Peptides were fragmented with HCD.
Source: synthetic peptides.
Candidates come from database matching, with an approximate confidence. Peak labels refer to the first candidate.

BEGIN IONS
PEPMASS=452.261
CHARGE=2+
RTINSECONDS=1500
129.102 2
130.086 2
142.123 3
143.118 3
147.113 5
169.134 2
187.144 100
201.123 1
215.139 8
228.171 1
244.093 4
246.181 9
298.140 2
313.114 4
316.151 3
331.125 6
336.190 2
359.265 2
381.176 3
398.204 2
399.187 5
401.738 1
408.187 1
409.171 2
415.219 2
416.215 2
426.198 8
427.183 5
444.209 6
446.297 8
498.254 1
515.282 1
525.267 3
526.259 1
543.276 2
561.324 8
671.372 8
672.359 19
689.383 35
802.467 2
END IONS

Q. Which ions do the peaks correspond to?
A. 129.10 y1-H2O; 130.09 y1-NH3; 147.11 y1; 187.14 a2; 201.12 internal SI; 215.14 b2; 228.17 y2-H2O; 244.09 internal QD; 246.18 y2; 298.14 internal DSI-H2O; 313.11 internal QDS-H2O; 316.15 internal DSI; 331.13 internal QDS; 336.19 y6-H2O 2+; 359.27 y3; 401.74 y7 2+; 415.22 internal DSIV; 444.21 internal IQDS; 446.30 y4; 561.32 y5; 671.37 y6-H2O; 672.36 y6-NH3; 689.38 y6; 802.47 y7

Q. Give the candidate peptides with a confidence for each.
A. TIQDSIVK
Confidence: high, 99%
Other possibilities: none found

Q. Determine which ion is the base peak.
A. What appears at m/z 187.144 is a2, namely the first 2 residues (TI), charge 1+, minus CO.

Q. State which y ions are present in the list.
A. y1, y2, y3, y4, y5, y6 and y7.

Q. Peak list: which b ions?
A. b2.